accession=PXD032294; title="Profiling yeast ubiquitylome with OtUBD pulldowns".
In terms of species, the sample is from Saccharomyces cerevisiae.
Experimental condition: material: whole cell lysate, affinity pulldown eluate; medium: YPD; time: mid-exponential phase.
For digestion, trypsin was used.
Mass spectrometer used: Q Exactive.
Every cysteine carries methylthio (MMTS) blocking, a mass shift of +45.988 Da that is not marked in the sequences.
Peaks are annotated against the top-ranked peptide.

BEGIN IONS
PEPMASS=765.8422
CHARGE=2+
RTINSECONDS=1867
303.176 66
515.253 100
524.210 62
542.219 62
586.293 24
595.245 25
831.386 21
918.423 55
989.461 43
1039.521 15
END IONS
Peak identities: [(303.176, "y2"), (515.253, "y4"), (586.293, "y5"), (831.386, "y8"), (918.423, "y9"), (989.461, "y10"), (542.219, "b5"), (524.210, "b5-18"), (595.245, "b6-18")]
Best candidate: [-17.0265]-QNSQTASSSAAPDQR [good]
Chemical formula: C59H95N21O27
Error: -0.5 ppm
Protein match: E3 ubiquitin-protein ligase DMA2 (DMA2, P53924)
Location: 69-83
Protein's organism: Saccharomyces cerevisiae
Neutral mass: 1529.670 Da
Residues the ladder does not order: Q1-T5, S8-A10, P12-D13, Q14-R15